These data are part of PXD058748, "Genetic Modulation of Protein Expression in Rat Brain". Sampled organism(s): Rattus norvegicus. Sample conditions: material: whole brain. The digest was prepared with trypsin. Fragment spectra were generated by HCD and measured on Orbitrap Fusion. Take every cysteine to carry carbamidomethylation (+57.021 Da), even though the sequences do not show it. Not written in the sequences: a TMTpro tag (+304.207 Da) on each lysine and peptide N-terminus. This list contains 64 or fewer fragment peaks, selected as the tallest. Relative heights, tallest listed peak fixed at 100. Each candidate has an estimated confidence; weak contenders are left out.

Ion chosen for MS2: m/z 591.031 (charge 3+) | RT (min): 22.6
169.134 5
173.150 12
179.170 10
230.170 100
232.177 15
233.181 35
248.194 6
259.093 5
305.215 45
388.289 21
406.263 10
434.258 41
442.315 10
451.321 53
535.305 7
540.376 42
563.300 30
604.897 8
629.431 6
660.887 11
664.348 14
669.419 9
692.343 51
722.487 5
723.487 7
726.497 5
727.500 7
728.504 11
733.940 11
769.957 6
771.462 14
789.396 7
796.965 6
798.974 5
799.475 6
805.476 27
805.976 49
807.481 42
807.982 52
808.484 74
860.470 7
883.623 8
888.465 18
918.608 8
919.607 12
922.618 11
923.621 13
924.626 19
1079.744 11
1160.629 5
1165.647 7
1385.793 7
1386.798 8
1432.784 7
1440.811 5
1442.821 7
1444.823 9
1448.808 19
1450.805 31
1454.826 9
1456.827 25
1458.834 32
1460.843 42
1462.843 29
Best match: EEEPVKK
Probability: 0.99
Other candidates: none
Molecular formula: C61[13C]21H138N12[15N]6O23
Share of listed intensity explained: 32%
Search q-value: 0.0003
Precursor neutral mass: 1770.071 Da
Order not shown by the fragments: none
Peak annotations: 305.215 (whole tag), 406.263 (a_1), 434.258 (b_1), 442.315 (y_2 2+), 451.321 (y_1), 535.305 (a_2), 540.376 (y_4 2+), 563.300 (b_2), 604.897 (y_5 2+), 629.431 (internal PVK), 660.887 (b_6 2+), 664.348 (a_3), 669.419 (y_6 2+), 692.343 (b_3), 789.396 (b_4), 860.470 (a_5), 883.623 (y_2), 888.465 (b_5), 1079.744 (y_4)